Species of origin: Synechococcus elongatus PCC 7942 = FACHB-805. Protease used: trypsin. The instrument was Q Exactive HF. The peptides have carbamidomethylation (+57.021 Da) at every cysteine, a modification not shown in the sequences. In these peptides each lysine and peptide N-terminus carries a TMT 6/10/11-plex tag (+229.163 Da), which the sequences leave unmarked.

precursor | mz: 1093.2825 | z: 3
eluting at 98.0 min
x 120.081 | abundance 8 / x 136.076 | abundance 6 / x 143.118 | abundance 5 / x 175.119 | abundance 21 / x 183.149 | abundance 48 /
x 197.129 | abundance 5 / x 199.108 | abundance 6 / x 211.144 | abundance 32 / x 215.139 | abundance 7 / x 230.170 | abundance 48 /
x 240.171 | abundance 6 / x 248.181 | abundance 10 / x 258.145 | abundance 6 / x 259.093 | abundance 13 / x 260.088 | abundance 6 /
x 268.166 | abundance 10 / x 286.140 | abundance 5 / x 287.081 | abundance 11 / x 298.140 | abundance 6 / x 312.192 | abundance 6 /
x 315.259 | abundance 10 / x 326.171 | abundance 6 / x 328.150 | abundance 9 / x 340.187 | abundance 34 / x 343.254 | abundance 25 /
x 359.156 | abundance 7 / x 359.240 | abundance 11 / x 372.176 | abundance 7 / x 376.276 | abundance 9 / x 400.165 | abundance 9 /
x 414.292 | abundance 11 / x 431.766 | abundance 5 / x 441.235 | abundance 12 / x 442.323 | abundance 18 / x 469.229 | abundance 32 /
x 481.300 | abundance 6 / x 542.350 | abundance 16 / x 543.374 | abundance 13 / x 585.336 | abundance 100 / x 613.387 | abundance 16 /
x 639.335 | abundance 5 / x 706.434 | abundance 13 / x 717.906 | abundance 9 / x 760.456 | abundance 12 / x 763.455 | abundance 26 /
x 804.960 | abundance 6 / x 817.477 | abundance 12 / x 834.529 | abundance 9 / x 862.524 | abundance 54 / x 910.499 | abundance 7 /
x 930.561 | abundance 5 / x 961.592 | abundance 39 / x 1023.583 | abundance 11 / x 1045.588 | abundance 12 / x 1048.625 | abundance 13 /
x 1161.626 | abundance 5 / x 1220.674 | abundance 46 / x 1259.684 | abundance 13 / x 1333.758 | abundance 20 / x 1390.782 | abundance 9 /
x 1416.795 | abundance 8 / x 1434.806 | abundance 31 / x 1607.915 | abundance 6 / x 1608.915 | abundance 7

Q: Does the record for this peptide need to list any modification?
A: None.

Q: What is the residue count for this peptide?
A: 26 amino acid residues.

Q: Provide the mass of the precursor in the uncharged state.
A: Take the m/z, subtract 1.00728, multiply what remains by 3, and you get 3276.826 Da.

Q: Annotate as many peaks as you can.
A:
| m/z | ion |
|---|---|
| 120.081 | immonium F |
| 175.119 | y1 |
| 230.170 | whole tag |
| 286.140 | internal GLD |
| 298.140 | internal PEA |
| 315.259 | a1 |
| 326.171 | internal PLD |
| 343.254 | b1 |
| 359.240 | y3 |
| 414.292 | b2 |
| 542.350 | b3 |
| 585.336 | y5 |
| 613.387 | b4 |
| 760.456 | b5 |
| 817.477 | b6 |
| 910.499 | y8 |
| 930.561 | b7 |
| 1045.588 | b8 |
| 1259.684 | b10 |
| 1607.915 | y12 |
| 1608.915 | y12 13C |

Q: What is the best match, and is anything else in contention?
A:
1. LAQAFGLDVDLVQAPWGKPLDPEAIR [very high]

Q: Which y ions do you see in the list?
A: y1, y3, y5, y8 and y12.

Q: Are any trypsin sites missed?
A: None.

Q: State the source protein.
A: Serine--glyoxylate transaminase (Synpcc7942_0191, Q31RU6), residues 96 to 121.

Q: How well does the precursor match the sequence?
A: The error is -0.6 ppm, given a calculated m/z of 1093.2832.